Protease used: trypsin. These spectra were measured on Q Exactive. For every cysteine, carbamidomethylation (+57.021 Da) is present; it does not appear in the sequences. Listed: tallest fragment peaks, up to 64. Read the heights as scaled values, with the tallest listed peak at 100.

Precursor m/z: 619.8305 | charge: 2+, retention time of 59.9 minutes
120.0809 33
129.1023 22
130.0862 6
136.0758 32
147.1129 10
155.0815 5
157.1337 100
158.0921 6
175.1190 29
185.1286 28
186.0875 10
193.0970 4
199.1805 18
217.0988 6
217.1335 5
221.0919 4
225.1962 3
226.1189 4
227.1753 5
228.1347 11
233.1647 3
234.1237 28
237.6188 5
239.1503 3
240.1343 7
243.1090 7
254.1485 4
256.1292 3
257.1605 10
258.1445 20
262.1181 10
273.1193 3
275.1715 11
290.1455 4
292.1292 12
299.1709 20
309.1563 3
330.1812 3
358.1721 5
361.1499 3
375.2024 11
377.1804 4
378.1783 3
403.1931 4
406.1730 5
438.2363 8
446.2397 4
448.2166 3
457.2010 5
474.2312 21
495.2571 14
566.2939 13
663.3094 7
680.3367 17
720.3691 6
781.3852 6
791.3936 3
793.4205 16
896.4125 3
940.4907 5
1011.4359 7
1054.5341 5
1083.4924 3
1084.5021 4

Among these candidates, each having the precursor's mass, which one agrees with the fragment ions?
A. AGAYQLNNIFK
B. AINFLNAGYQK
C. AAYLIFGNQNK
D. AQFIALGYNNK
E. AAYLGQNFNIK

Answer: B

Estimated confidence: 99%
Annotated peaks:
m/z 120.0809: imm. F
m/z 129.1023: y1-H2O
m/z 130.0862: y1-NH3
m/z 136.0758: imm. Y
m/z 147.1129: y1
m/z 157.1337: a2
m/z 158.0921: internal NA-CO
m/z 185.1286: b2
m/z 186.0875: internal NA
m/z 193.0970: internal GY-CO
m/z 221.0919: internal GY
m/z 228.1347: internal IN
m/z 234.1237: internal NF-CO
m/z 243.1090: internal NAG
m/z 257.1605: y2-H2O
m/z 258.1445: y2-NH3
m/z 262.1181: internal NF
m/z 275.1715: y2
m/z 292.1292: internal YQ
m/z 299.1709: b3
m/z 375.2024: internal INF
m/z 406.1730: internal NAGY
m/z 438.2363: y3
m/z 446.2397: b4
m/z 495.2571: y4
m/z 566.2939: y5
m/z 663.3094: y6-NH3
m/z 680.3367: y6
m/z 793.4205: y7
m/z 940.4907: y8
m/z 1054.5341: y9